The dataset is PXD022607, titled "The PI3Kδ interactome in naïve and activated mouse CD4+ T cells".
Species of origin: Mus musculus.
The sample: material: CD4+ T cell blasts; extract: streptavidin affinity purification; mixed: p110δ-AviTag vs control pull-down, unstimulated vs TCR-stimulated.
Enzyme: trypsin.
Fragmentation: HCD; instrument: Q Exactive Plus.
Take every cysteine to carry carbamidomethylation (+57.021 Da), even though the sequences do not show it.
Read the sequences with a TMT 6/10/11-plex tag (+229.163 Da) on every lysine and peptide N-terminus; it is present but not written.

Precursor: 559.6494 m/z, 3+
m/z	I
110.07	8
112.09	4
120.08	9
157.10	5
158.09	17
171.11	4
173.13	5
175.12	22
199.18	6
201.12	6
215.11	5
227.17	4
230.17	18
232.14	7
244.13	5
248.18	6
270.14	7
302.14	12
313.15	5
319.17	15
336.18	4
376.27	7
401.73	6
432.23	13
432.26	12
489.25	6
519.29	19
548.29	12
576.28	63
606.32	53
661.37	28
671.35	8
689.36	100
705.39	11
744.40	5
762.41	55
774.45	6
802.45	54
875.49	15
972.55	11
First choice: SDGSLLLGVSSLSGR
Est. probability: 99%
Not ruled out: none in contention
Calculated monoisotopic mass: 1675.9308 Da | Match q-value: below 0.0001 | Protein match: Methylosome protein WDR77 (Wdr77, Q99J09) | Protein's organism: Mus musculus
Peak assignments: 112.09 [imm R-NH3], 157.10 [int. GV], 158.09 [y1-NH3], 171.11 [int. LG], 173.13 [int. SL-CO], 175.12 [y1], 199.18 [int. LL-CO], 201.12 [int. SL], 215.11 [y2-NH3], 227.17 [int. LL], 230.17 [whole tag], 232.14 [y2], 244.13 [int. GVS], 302.14 [y3-NH3], 319.17 [y3], 432.23 [b2], 432.26 [y4], 489.25 [b3], 519.29 [y5], 548.29 [a4], 576.28 [b4], 606.32 [y6], 661.37 [a5], 671.35 [b5-H2O], 689.36 [b5], 705.39 [y7], 744.40 [y8-H2O], 762.41 [y8], 774.45 [a6], 802.45 [b6], 875.49 [y9], 972.55 [b8]